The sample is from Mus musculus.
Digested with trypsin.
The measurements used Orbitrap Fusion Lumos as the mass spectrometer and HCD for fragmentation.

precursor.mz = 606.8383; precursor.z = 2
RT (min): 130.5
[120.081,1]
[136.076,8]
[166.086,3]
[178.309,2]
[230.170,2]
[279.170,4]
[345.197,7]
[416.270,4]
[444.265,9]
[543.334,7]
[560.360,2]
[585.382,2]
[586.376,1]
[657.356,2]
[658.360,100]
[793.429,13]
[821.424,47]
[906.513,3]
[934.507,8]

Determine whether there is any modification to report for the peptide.
Yes, it carries a TMT 6/10/11-plex tag on the N-terminus.

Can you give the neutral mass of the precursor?
It is 1211.662 Da, since (m/z − 1.00728) × 2 gives that value.

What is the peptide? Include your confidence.
(+229.16)-DVVDYIIF (99%)

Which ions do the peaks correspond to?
{"y1": 166.09, "y2": 279.17, "b1": 345.20, "b2": 444.27, "b3": 543.33, "b4": 658.36, "b5": 821.42, "b6": 934.51, "a2": 416.27, "a5": 793.43, "a6": 906.51, "F immonium": 120.08, "Y immonium": 136.08, "intact tag": 230.17}